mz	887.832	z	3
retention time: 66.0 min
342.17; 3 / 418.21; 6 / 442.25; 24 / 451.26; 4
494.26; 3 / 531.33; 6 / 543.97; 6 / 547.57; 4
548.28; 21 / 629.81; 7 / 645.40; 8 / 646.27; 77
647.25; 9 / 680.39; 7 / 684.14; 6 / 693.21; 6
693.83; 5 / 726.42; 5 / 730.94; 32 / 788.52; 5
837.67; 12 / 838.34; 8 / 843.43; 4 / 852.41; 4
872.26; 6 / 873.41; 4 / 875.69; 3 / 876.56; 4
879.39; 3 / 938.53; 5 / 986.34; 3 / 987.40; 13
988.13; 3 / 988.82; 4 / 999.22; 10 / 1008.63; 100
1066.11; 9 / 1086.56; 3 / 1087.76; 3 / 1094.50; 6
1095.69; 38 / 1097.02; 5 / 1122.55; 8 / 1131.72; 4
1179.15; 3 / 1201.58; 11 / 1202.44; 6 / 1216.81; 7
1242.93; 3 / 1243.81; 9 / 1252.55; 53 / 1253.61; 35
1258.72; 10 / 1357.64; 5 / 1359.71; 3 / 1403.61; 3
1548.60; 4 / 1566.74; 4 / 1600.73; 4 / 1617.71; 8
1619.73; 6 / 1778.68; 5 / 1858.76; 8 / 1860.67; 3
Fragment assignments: 1008.63 [y(12) 2+], 646.27 [b(3)], 1095.69 [y(4)], 730.94 [y(7) 2+], 442.25 [y(2) 2+], 548.28 [y(4) 2+], 987.40 [b(6)], 837.67 [y(9) 2+], 1201.58 [b(8)], 1258.72 [y(5)], 647.25 [b(3) 13C], 1066.11 [y(13) 2+], 1122.55 [y(14) 2+], 629.81 [y(5) 2+], 680.39 [y(6) 2+], 543.97 [b(7) 2+], 531.33 [b(2)], 418.21 [b(1)], 1202.44 [b(8) 13C], 1778.68 [b(13)], 788.52 [y(8) 2+], 1097.02 [b(14)-H2O 2+], 1566.74 [b(11)], 451.26 [y(1)], 1359.71 [y(6)], 1086.56 [b(7)], 1403.61 [b(10)]
Possible identities:
1) (+304.21)-LLDPEDVDTTYPDK(+304.21)K(+304.21), 99%
PTMs: a TMTpro tag on the N-terminus, a TMTpro tag on K14 and a TMTpro tag on K15 | Formula: C101[13C]21H196N20[15N]6O38 | Calculated monoisotopic mass: 2660.4730 Da | Explained intensity: 62% | Source protein: Dystrophin (DMD, P11532) | Protein's organism: Homo sapiens | Residues whose order the peaks leave open: P4-D6, P12-D13

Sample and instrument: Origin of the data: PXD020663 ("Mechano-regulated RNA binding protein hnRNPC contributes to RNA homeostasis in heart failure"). The analysed material came from Homo sapiens. The peptides come from proteins digested with trypsin. Fragmentation by CID; spectra measured on Orbitrap Fusion Lumos. Fragment m/z values are accurate only to about 0.5.